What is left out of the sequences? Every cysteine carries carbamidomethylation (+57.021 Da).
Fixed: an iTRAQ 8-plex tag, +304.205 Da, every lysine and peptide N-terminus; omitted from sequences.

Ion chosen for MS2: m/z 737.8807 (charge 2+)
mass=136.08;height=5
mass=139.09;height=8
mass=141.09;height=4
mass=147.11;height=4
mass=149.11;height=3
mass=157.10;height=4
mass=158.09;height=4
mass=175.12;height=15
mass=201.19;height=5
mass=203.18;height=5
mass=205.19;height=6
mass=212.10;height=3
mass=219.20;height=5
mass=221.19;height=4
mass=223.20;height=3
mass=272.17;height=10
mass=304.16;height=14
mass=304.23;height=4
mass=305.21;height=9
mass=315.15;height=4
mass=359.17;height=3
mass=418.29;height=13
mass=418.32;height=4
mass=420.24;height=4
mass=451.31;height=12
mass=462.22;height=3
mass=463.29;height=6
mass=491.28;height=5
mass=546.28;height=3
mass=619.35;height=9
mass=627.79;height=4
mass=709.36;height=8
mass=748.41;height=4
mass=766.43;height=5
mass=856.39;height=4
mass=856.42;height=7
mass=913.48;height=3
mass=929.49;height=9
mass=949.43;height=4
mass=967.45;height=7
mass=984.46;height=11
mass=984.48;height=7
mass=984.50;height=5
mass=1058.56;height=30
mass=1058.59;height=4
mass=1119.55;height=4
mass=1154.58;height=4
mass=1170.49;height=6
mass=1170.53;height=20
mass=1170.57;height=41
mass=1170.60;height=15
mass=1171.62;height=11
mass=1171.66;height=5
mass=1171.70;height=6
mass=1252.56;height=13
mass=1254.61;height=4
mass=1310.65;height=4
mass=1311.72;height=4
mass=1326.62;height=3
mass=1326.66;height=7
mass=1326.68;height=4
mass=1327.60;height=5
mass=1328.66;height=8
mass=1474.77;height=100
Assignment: WQFYLEER 0.99
Formula: C63[13C]7H99N16[15N]O18; Calculated mass: 1473.7559 Da; Backbone bonds with an ion: 6 of 7; Protein match: Protein ADP-ribosylarginine hydrolase-like protein 1 (LOC101091336, A0ABI7YPZ1); Position in protein: 228-235; Species: Felis catus; Measured neutral mass: 1473.747 Da
Labelled peaks:
mass=136.08;height=5 immonium Y
mass=139.09;height=8 unknown
mass=141.09;height=4 unknown
mass=147.11;height=4 unknown
mass=149.11;height=3 unknown
mass=157.10;height=4 unknown
mass=158.09;height=4 y1-NH3
mass=175.12;height=15 y1
mass=201.19;height=5 unknown
mass=203.18;height=5 unknown
mass=205.19;height=6 unknown
mass=212.10;height=3 unknown
mass=219.20;height=5 unknown
mass=221.19;height=4 unknown
mass=223.20;height=3 unknown
mass=272.17;height=10 unknown
mass=304.16;height=14 y2
mass=304.23;height=4 unknown
mass=305.21;height=9 unknown
mass=315.15;height=4 unknown
mass=359.17;height=3 unknown
mass=418.29;height=13 unknown
mass=418.32;height=4 unknown
mass=420.24;height=4 unknown
mass=451.31;height=12 unknown
mass=462.22;height=3 unknown
mass=463.29;height=6 a1
mass=491.28;height=5 b1
mass=546.28;height=3 y4
mass=619.35;height=9 b2
mass=627.79;height=4 unknown
mass=709.36;height=8 y5
mass=748.41;height=4 b3-H2O
mass=766.43;height=5 b3
mass=856.39;height=4 unknown
mass=856.42;height=7 y6
mass=913.48;height=3 unknown
mass=929.49;height=9 b4
mass=949.43;height=4 unknown
mass=967.45;height=7 y7-NH3
mass=984.46;height=11 unknown
mass=984.48;height=7 y7
mass=984.50;height=5 unknown
mass=1058.56;height=30 unknown
mass=1058.59;height=4 unknown
mass=1119.55;height=4 unknown
mass=1154.58;height=4 b6-NH3
mass=1170.49;height=6 unknown
mass=1170.53;height=20 unknown
mass=1170.57;height=41 unknown
mass=1170.60;height=15 unknown
mass=1171.62;height=11 b6
mass=1171.66;height=5 unknown
mass=1171.70;height=6 unknown
mass=1252.56;height=13 unknown
mass=1254.61;height=4 unknown
mass=1310.65;height=4 unknown
mass=1311.72;height=4 unknown
mass=1326.62;height=3 unknown
mass=1326.66;height=7 unknown
mass=1326.68;height=4 unknown
mass=1327.60;height=5 unknown
mass=1328.66;height=8 unknown
mass=1474.77;height=100 parent

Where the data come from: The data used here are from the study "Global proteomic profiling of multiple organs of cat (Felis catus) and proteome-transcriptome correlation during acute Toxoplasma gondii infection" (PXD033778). Sample organism: Felis catus. Recorded for this sample: time: 7 days post-infection. The digest was prepared with trypsin. The instrument in this experiment was TripleTOF 5600.